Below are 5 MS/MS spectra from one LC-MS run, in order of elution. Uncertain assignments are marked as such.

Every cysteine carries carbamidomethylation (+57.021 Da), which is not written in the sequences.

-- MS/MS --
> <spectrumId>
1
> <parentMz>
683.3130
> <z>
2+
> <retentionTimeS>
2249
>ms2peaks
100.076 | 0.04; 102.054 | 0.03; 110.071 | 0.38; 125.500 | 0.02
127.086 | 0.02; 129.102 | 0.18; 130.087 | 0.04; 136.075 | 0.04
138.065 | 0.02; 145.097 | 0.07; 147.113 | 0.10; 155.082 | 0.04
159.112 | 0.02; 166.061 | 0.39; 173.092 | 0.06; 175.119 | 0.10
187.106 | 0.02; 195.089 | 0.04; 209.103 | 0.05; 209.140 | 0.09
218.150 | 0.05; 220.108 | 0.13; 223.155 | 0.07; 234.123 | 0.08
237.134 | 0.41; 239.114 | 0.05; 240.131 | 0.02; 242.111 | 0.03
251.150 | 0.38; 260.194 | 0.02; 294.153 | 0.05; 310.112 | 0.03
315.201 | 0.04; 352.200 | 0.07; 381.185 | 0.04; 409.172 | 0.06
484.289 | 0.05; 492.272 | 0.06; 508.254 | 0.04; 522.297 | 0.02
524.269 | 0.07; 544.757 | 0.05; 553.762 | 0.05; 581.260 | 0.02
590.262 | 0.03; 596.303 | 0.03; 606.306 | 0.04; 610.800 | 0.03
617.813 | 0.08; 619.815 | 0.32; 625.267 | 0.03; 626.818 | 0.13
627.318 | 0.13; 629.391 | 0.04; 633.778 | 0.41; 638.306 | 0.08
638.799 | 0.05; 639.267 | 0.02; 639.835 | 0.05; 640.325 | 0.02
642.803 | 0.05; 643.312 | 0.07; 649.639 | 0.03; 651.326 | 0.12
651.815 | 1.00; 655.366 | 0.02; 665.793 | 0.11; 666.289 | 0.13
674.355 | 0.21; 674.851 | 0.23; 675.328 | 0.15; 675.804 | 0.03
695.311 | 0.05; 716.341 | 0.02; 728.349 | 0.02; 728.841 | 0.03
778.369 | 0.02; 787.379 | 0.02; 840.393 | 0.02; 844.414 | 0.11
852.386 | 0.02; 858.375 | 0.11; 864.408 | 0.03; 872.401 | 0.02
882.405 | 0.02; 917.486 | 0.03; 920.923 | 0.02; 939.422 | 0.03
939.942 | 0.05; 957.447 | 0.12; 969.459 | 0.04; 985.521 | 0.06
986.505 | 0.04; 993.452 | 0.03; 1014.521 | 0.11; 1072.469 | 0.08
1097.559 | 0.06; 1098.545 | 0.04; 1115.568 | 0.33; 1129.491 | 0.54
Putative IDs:
- VHGDVYNYNER [very strong]
Elemental formula: C59H84N18O20
Bond coverage: 7 of 10
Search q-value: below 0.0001
Observed mass: 1364.611 Da
Explained peaks: 102.054 is immonium E, 110.071 is immonium H, 136.075 is immonium Y, 175.119 is y1, 209.140 is a2, 237.134 is b2, 294.153 is b3, 508.254 is b5, 625.267 is y10-NH3 2+, 633.778 is y10 2+, 695.311 is y5, 858.375 is y6, 939.422 is y7-H2O, 957.447 is y7, 1072.469 is y8, 1129.491 is y9
Another precursor seems to contribute: IHTGIGTSDSHIK [z=2] - 147.113 is y1, 251.150 is b2, 352.200 is b3, 484.289 is y4, 844.414 is y8, 969.459 is b10, 1014.521 is y10, 1115.568 is y11

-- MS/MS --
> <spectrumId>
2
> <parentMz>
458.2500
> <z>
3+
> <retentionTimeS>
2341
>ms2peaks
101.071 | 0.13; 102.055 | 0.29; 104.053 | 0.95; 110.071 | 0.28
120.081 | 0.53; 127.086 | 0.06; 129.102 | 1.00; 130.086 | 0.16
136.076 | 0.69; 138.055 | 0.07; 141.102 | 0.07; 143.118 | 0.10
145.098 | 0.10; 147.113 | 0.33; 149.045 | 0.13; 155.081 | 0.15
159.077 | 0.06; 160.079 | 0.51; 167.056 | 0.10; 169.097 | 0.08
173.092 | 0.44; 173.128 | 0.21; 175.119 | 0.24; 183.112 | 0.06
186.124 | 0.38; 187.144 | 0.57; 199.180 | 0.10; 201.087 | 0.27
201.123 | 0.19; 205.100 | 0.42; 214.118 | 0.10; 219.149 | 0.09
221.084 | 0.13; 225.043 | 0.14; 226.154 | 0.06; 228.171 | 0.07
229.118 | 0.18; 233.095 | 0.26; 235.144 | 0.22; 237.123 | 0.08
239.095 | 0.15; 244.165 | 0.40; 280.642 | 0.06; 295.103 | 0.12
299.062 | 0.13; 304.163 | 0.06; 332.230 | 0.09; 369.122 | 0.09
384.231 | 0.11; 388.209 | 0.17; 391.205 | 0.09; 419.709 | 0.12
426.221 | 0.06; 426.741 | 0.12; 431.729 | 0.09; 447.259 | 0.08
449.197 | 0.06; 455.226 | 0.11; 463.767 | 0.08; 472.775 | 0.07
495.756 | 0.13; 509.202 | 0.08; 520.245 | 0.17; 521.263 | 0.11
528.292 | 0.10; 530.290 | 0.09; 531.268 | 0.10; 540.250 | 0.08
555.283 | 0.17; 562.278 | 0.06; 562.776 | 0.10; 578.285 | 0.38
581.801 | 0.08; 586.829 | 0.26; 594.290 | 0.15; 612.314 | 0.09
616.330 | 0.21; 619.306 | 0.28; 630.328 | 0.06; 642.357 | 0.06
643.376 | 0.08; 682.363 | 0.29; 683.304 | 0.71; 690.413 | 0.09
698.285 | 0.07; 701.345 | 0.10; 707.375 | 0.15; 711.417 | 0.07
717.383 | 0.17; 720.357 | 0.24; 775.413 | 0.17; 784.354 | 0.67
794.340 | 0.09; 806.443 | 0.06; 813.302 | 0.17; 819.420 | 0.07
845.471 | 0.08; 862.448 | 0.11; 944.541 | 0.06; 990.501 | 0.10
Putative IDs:
- AEVEVKTPAETAK [strong]
Elemental formula: C59H101N15O22
Bond coverage: 6 of 12
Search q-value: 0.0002
Observed mass: 1371.728 Da
Explained peaks: 102.055 is immonium E, 129.102 is y1-H2O, 130.086 is y1-NH3, 147.113 is y1, 173.092 is a2, 201.087 is b2, 201.123 is y2-NH3, 463.767 is y9-H2O 2+, 472.775 is y9 2+, 528.292 is y10-H2O 2+, 586.829 is y11 2+, 616.330 is y6, 717.383 is y7, 845.471 is y8, 944.541 is y9
Another precursor seems to contribute: TIDSHQDTEVLM(ox)DGKK [z=4] - 332.230 is y3, 447.259 is y4, 594.290 is y5, 707.375 is y6, 806.443 is y7

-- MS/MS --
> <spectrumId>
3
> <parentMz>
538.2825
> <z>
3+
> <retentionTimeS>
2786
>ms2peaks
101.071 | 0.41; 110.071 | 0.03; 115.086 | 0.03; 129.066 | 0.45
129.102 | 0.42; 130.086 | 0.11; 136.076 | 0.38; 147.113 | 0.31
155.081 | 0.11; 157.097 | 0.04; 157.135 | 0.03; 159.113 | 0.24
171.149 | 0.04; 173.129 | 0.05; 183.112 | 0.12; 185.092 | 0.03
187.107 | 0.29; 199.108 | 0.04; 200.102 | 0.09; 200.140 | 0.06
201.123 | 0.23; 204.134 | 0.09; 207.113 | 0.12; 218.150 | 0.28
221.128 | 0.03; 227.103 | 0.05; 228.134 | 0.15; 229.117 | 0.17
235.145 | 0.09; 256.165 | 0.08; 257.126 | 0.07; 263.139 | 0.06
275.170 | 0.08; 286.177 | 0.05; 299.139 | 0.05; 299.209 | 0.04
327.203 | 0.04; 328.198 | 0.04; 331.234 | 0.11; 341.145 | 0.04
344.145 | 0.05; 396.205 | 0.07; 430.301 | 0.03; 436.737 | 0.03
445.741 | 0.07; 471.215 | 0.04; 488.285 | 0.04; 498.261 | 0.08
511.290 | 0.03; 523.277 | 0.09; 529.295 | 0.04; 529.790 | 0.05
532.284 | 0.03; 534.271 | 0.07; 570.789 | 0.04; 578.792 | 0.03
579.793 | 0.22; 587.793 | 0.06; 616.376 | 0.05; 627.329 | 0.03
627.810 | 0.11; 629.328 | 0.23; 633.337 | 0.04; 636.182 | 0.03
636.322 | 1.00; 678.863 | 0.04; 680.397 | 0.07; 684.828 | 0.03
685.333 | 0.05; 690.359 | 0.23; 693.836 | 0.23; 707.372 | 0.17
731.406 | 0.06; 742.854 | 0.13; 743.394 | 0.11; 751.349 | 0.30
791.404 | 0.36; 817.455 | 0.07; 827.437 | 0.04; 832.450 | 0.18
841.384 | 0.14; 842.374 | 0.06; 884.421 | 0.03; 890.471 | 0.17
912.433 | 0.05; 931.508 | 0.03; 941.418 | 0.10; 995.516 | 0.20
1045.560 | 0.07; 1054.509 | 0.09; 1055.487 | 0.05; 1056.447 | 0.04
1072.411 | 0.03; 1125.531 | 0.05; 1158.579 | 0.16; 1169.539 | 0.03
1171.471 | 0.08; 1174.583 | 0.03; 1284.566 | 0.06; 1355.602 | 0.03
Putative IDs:
- QLNVTLYYADREK [weak]
Observed mass: 1611.826 Da
Explained peaks: 101.071 is a1, 129.102 is y1-H2O, 130.086 is y1-NH3, 136.076 is immonium Y, 147.113 is y1, 327.203 is int. LNV, 328.198 is a3, 532.284 is precursor-H2O 3+, 570.789 is y9-H2O 2+, 579.793 is y9 2+, 629.328 is y10 2+, 832.450 is b7, 995.516 is b8, 1158.579 is y9
Another precursor seems to contribute: IDDPENNHSYVIAK [z=3] - 218.150 is y2, 229.117 is b2, 331.234 is y3, 344.145 is b3, 430.301 is y4, 680.397 is y6, 817.455 is y7, 1174.583 is y10

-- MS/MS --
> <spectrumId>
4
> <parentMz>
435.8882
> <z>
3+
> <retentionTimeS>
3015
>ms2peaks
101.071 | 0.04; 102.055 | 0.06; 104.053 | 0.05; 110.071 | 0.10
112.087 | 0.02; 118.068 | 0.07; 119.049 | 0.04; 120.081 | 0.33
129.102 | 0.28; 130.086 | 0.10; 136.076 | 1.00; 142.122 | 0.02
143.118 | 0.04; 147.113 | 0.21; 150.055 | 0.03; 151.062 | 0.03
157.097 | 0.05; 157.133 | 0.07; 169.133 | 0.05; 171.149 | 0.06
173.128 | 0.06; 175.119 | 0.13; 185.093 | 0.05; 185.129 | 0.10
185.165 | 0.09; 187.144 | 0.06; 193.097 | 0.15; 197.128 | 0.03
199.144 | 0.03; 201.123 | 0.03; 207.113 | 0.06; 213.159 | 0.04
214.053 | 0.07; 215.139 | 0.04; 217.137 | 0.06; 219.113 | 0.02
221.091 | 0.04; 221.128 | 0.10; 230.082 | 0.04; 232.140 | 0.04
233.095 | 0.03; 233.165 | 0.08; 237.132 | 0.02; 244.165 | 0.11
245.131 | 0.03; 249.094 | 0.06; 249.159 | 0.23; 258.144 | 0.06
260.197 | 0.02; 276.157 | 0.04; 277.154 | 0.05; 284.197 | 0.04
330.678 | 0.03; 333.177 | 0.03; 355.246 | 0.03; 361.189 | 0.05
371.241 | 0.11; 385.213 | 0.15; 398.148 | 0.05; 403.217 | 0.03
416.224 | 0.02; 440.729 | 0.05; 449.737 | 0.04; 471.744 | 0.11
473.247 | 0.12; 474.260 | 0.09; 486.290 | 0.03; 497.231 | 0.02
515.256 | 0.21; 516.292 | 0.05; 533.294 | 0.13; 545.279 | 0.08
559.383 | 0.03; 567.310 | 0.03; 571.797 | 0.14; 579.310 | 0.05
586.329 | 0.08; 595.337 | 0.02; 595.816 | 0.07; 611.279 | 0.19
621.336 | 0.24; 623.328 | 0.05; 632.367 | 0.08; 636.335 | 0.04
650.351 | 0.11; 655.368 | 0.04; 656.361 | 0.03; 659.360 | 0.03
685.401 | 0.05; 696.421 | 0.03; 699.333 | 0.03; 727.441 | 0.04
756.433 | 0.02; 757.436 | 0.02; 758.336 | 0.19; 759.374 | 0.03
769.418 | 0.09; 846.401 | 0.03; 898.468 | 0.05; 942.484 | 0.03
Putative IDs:
- YLMEHVSGIEK [very strong]
Elemental formula: C58H92N14O18S
Bond coverage: 8 of 10
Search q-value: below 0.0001
Source protein: 2-isopropylmalate synthase (leuA, A0A412Y5U1)
Taxon: Bacteroides intestinalis
Observed mass: 1304.643 Da
Explained peaks: 102.055 is immonium E, 104.053 is immonium M, 110.071 is immonium H, 129.102 is y1-H2O, 130.086 is y1-NH3, 136.076 is immonium Y, 147.113 is y1, 249.159 is a2, 258.144 is y2-H2O, 276.157 is y2, 277.154 is b2, 385.213 is y7 2+, 398.148 is int. MEH, 440.729 is y8-H2O 2+, 449.737 is y8 2+, 515.256 is y9 2+, 533.294 is y5, 571.797 is y10 2+, 632.367 is y6, 769.418 is y7, 898.468 is y8

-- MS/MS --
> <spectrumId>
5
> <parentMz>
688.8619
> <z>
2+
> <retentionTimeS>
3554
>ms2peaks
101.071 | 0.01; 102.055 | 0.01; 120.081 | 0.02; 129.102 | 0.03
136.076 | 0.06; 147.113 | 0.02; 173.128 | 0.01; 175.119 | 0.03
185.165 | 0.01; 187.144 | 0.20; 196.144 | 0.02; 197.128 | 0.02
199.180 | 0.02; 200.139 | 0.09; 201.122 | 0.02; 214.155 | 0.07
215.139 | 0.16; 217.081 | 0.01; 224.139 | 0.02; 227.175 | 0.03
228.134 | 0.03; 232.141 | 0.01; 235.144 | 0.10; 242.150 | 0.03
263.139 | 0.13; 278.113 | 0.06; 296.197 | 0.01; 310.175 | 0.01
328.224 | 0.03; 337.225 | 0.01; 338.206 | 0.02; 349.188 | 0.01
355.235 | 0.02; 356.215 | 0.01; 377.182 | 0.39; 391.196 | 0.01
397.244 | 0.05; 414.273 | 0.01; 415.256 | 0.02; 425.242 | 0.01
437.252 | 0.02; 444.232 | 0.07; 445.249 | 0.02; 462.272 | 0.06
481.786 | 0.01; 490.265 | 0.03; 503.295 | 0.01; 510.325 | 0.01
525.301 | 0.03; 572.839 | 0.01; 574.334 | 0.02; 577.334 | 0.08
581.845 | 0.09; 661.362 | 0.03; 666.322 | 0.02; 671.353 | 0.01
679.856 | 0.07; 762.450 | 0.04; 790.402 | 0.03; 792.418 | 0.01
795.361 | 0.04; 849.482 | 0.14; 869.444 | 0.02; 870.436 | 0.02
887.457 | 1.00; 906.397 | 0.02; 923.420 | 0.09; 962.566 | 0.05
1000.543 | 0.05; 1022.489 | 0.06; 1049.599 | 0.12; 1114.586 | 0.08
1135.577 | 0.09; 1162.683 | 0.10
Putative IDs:
- VYNIPESATAVGR [very strong]
Elemental formula: C60H97N17O20
Bond coverage: 9 of 12
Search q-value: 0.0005
Observed mass: 1375.709 Da
Explained peaks: 102.055 is immonium E, 136.076 is immonium Y, 175.119 is y1, 200.139 is int. NI-CO, 217.081 is int. ES, 228.134 is int. NI, 232.141 is y2, 235.144 is a2, 263.139 is b2, 278.113 is int. YN, 349.188 is a3, 377.182 is b3, 391.196 is int. YNI, 444.232 is y9 2+, 462.272 is a4, 490.265 is b4, 503.295 is y5, 574.334 is y6, 661.362 is y7, 679.856 is precursor-H2O 2+, 790.402 is y8, 869.444 is y9-H2O, 870.436 is y9-NH3, 887.457 is y9, 1000.543 is y10, 1114.586 is y11
Another precursor seems to contribute: TILSISGKPGLYK [z=2] - 147.113 is y1, 215.139 is b2, 310.175 is y2, 328.224 is b3, 415.256 is b4, 577.334 is y5, 762.450 is y7, 849.482 is y8, 962.566 is y9, 1049.599 is y10, 1162.683 is y11

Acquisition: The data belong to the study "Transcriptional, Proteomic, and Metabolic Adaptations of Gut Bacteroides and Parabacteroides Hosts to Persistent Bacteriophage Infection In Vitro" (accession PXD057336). The peptides come from proteins digested with trypsin. Note that the data were acquired on Orbitrap Exploris 480 with HCD fragmentation.